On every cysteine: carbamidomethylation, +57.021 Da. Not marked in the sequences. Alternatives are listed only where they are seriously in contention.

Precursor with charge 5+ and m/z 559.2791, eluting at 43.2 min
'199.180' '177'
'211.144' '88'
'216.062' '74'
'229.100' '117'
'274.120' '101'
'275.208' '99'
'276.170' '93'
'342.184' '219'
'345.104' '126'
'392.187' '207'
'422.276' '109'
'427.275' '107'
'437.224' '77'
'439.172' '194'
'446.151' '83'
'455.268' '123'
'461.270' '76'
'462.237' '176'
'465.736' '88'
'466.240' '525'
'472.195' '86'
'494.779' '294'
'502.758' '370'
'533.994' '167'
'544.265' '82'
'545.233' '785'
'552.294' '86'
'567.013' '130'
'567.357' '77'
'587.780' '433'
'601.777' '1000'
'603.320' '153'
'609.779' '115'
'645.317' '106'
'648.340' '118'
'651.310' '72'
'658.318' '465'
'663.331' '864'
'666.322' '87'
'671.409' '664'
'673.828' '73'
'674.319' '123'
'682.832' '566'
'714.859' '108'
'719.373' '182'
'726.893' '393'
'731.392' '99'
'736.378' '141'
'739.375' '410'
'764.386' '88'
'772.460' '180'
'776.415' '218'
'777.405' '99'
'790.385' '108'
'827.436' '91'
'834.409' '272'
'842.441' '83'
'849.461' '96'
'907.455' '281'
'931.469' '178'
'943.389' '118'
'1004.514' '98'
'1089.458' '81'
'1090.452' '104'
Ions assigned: 275.208 is y2 | 422.276 is y3 | 494.779 is y7 2+ | 552.294 is y8 2+ | 682.832 is y10 2+ | 739.375 is y11 2+ | 439.172 is b3 | 1089.458 is b9 | 545.233 is b9 2+ | 601.777 is b10 2+ | 658.318 is b11 2+ | 714.859 is b12 2+ | 673.828 is y10-H2O 2+ | 674.319 is y10-NH3 2+ | 274.120 is a2 | 1090.452 is b9 M+1
First choice: DWHHGGRENILLCTDCRIHFKK
Probability: 0.90
Chemical formula: C121H186N40O33S2
Explained intensity: 35%
Organism: Homo sapiens
Precursor neutral mass: 2791.359 Da
Order not fixed by the main ion series: D1-H3, H4-N9, C13-T14, C16-H19

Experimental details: The biological source of the sample is Homo sapiens. The sample: strain: U2OS; treatment: hydroxyurea; time: 24 h; extract: His10-SUMO-2 conjugate purification (denaturing). Proteins were cut into peptides with trypsin. Fragment ions were generated by HCD.